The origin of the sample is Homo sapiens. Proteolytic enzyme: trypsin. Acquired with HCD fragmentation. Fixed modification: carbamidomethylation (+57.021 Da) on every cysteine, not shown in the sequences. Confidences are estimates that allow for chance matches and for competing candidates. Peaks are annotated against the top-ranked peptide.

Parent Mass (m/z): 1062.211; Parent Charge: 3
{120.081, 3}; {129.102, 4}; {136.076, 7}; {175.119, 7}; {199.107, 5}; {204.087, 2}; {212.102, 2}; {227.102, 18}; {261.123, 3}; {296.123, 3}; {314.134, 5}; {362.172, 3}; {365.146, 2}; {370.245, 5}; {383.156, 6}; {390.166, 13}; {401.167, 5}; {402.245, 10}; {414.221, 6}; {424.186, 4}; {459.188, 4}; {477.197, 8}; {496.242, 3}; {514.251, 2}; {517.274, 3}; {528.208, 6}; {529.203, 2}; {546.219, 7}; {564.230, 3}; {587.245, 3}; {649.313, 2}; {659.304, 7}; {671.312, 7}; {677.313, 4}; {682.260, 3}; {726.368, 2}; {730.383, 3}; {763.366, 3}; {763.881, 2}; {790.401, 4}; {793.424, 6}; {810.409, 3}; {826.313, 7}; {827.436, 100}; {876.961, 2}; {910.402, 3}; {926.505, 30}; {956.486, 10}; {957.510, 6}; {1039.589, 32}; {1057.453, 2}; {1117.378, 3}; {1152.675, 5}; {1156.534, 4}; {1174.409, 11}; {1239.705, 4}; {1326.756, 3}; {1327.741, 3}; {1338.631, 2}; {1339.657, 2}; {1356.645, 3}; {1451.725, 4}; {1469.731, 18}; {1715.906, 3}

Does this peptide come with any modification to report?
No.

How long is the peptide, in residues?
It has 27 residues.

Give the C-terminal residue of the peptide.
Arginine, R.

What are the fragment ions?
175.119 is y1+ +R | 402.245 is y3+ +NI | 517.274 is y4+ +D | 730.383 is y6+ +NV | 827.436 is y7+ +P | 414.221 is y7++ | 926.505 is y8+ +V | 1039.589 is y9+ +L | 1152.675 is y10+ +I | 1239.705 is y11+ +S | 1715.906 is y15+ | 370.245 is b3+ +KLQ | 793.424 is b6+ +PYY | 956.486 is b7+ +Y | 1356.645 is b11+ | 1469.731 is b12+ +I | 810.409 is y7-NH3+ | 1338.631 is b11-H2O+ | 1451.725 is b12-H2O+ | 726.368 is b12-H2O++ | 199.107 is internal-PT | 212.102 is internal-PN | 227.102 is internal-PE | 261.123 is internal-PY | 296.123 is internal-PTD-H2O | 314.134 is internal-PTD | 362.172 is internal-YPT | 390.166 is internal-PEY | 401.167 is internal-PTDS | 424.186 is internal-PYY | 477.197 is internal-YPTD | 514.251 is internal-PTDSI | 564.230 is internal-PEYSS | 677.313 is internal-PEYSSI | 136.076 is imm. Y

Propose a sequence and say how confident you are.
* KLQPYYYPTDSIPEYSSILVPNVDNIR - 99%

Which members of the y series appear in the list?
y1, y3, y4, y6, y7, y8, y9, y10, y11 and y15.

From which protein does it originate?
Dynein axonemal heavy chain 8 (DNAH8, Q96JB1), residues 2411 to 2437.